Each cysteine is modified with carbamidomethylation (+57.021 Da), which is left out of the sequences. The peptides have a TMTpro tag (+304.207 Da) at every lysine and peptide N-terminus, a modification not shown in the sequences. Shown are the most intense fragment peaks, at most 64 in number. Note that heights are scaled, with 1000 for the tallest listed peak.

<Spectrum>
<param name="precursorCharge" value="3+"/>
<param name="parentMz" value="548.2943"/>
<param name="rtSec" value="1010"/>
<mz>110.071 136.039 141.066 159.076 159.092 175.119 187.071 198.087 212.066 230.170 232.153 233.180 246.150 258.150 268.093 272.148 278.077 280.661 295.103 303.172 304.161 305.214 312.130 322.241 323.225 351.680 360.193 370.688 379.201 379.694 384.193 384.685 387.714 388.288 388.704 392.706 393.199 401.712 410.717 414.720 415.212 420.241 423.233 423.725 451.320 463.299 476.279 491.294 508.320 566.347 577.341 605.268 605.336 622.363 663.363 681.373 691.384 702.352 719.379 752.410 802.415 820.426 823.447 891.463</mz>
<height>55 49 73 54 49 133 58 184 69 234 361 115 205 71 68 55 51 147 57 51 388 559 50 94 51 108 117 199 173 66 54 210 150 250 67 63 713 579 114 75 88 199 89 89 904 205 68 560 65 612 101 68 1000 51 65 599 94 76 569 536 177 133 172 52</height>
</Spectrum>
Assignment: WNNTAADDK
Assignment confidence: 0.99
Modified residues: only the fixed ones
Elemental formula: C59[13C]14H113N15[15N]4O23
Precursor mass error: +0.2 ppm
Explained intensity: 51%
Cleavages seen: 8 of 8
Measured neutral mass: 1641.861 Da
Cleavage: one end was not made by the enzyme
Order taken from the database: none
Annotated peaks:
159.076 → int(AD-CO)
159.092 → imm(W)
187.071 → int(AD)
305.214 → whole tag
451.320 → y(1)
463.299 → a(1)
491.294 → b(1)
566.347 → y(2)
577.341 → a(2)
605.336 → b(2)
663.363 → y(3)-H2O
681.373 → y(3)
691.384 → a(3)
702.352 → b(3)-NH3
719.379 → b(3)
752.410 → y(4)
802.415 → b(4)-H2O
820.426 → b(4)
823.447 → y(5)
891.463 → b(5)

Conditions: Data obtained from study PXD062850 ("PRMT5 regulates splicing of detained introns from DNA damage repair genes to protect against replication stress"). The sample derives from Homo sapiens. The study asks why Merkel cell carcinoma cells are sensitive to PRMT5 inhibition. Cells were treated with a PRMT5 inhibitor for 4, 8 or 12 days and profiled by multiplexed TMT proteomics, alongside CRISPR screening and transcriptome analysis of detained intron splicing. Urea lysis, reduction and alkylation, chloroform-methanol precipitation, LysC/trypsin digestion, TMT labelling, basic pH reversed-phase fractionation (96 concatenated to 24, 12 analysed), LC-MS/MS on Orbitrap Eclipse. Experimental condition: material: Merkel cell carcinoma cells. Digestion of the proteins employed trypsin. Tandem mass spectra were obtained on Orbitrap Eclipse by means of HCD fragmentation.